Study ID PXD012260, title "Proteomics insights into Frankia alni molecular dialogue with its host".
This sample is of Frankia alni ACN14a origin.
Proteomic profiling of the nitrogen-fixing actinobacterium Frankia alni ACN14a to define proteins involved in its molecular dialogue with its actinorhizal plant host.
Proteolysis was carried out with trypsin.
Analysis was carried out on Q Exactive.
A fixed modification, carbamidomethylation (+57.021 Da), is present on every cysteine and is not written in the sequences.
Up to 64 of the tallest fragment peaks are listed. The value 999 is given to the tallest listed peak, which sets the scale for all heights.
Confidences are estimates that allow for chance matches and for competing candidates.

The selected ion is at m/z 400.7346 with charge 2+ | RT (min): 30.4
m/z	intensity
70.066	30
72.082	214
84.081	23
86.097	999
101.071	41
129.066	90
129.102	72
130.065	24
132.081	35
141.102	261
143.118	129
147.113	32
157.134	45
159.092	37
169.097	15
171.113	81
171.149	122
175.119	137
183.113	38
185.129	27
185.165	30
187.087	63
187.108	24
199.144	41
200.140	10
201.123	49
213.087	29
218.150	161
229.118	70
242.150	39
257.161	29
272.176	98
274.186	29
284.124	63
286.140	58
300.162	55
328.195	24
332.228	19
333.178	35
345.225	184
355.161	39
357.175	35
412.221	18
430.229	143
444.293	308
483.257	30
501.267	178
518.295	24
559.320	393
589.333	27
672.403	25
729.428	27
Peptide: AGLDVAVR, probability 99%
Mods: none | Formula: C34H61N11O11 | Calculated monoisotopic mass: 799.4552 Da | Precursor error: -0.7 ppm | Organism: Frankia alni | Measured neutral mass: 799.455 Da | Order not fixed by the main ion series: none
Ions assigned:
70.066	30	none
72.082	214	immonium V
84.081	23	none
86.097	999	immonium L/I
101.071	41	a2
129.066	90	b2
129.102	72	none
130.065	24	none
132.081	35	none
141.102	261	none
143.118	129	int GL-CO
147.113	32	none
157.134	45	none
159.092	37	none
169.097	15	none
171.113	81	int GL
171.149	122	none
175.119	137	y1
183.113	38	none
185.129	27	none
185.165	30	none
187.087	63	none
187.108	24	none
199.144	41	none
200.140	10	none
201.123	49	int LD-CO
213.087	29	none
218.150	161	none
229.118	70	int LD
242.150	39	b3
257.161	29	y2-NH3
272.176	98	none
274.186	29	y2
284.124	63	none
286.140	58	int GLD
300.162	55	none
328.195	24	y3-NH3
332.228	19	none
333.178	35	none
345.225	184	y3
355.161	39	none
357.175	35	b4
412.221	18	none
430.229	143	none
444.293	308	y4
483.257	30	none
501.267	178	none
518.295	24	none
559.320	393	y5
589.333	27	none
672.403	25	y6
729.428	27	y7